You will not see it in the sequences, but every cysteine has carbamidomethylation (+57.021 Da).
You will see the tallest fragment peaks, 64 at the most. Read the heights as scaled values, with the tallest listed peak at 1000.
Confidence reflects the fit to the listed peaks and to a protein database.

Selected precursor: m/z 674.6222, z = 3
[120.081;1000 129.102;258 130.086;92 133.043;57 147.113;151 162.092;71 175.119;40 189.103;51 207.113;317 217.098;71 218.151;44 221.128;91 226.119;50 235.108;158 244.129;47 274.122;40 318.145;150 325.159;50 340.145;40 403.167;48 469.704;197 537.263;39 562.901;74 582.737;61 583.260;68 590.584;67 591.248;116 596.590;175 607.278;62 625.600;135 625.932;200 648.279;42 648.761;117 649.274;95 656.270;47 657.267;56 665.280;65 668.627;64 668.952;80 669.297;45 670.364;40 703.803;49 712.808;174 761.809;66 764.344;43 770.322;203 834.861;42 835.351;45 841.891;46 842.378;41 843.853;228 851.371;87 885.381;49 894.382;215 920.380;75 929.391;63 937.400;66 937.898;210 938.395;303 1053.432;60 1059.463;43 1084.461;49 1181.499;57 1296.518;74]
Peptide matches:
* FSTFDKDQDSSDRN[+0.9840]CAK (prob. 90%)
Modifications: deamidation on N14 | Molecular formula: C82H124N24O34S | Calculated monoisotopic mass: 2020.8432 Da | Explained intensity: 79% | Bonds covered: 14 of 16 | Protein: Fibrinogen C-terminal domain-containing protein (LOC127374614, A0A8C4DSV2) | Organism: Dicentrarchus labrax | Neutral mass: 2020.845 Da
What each peak is: y1 +K (147.113), y2 +A (218.151), y5 2+ +RN[+0.9840]C (325.159), y6 +D (764.344), y7 +S (851.371), y8 +S (938.395), y8 2+ (469.704), y9 +D (1053.432), y10 +Q (1181.499), y10 2+ (591.248), y11 +D (1296.518), y11 2+ (648.761), y12 2+ +K (712.808), y13 2+ +D (770.322), y14 2+ +F (843.853), y15 2+ +T (894.382), y15 3+ (596.590), y16 2+ +S (937.898), y16 3+ (625.600), b2 +FS (235.108), b9 (1084.461), y1-H2O (129.102), y1-NH3 (130.086), y10-NH3 2+ (582.737), y12-H2O 2+ (703.803), y13-NH3 2+ (761.809), y14-NH3 2+ (835.351), y15-H2O 2+ (885.381), y16-NH3 2+ (929.391), b2-H2O (217.098), b3-H2O (318.145), a2 (207.113), precursor-H2O 3+ (668.627), precursor-NH3 3+ (668.952), int(DK) (244.129), immonium F (120.081), immonium C(cam) (133.043), y16 3+ isotope (625.932)

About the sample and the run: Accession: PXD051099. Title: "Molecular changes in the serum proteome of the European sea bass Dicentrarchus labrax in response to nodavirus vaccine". The biological material was derived from Dicentrarchus labrax. Serum proteins run briefly into SDS-PAGE, excised as a single band, trypsin digested; peptides separated by reverse-phase nanoLC (Vanquish Neo) and analysed label-free on an Orbitrap Exploris 480. Conditions of this sample: material: blood serum. Protein digestion was performed with trypsin. Instrument for these spectra: Orbitrap Exploris 480.